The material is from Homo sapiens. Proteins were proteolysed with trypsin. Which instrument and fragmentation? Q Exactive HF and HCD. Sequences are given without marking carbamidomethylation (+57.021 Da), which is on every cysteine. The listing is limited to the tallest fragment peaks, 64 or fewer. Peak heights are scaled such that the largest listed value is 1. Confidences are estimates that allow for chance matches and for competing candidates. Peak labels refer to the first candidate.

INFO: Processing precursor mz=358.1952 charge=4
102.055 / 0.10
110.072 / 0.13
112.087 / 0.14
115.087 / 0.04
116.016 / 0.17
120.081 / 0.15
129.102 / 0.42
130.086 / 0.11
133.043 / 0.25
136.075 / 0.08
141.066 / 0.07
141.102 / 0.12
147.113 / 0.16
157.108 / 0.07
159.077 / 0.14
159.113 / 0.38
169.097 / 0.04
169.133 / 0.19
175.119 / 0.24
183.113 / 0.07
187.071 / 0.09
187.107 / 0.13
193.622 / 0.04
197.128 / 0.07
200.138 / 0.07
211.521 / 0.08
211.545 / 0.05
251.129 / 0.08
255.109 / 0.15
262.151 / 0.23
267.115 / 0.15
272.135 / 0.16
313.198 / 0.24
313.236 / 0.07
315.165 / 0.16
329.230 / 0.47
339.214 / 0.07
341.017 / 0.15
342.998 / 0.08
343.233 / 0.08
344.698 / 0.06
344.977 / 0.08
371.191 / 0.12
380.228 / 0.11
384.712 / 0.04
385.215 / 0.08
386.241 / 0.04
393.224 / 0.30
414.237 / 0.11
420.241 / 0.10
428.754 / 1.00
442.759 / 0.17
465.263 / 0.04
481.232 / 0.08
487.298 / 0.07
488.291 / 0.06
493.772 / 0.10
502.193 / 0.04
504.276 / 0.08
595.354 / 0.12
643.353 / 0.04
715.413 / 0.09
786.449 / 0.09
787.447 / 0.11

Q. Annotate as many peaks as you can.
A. 102.055 is immonium E; 112.087 is immonium R-17; 133.043 is immonium C(cam); 157.108 is y1-18; 175.119 is y1; 183.113 is b2-17; 200.138 is b2; 262.151 is y2; 315.165 is b3; 380.228 is y6^2; 386.241 is a4; 414.237 is b4; 420.241 is y7-17^2; 428.754 is y7^2; 504.276 is y4; 595.354 is int(PVRLE); 643.353 is y5-17

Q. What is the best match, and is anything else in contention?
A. AKDVCPVRLESR
Match probability: 0.99

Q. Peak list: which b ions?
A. b2, b3 and b4.

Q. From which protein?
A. Fibroleukin (FGL2, Q14314), residues 35 to 46.

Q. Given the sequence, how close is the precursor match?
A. Expected m/z 358.1950; deviation +0.7 ppm.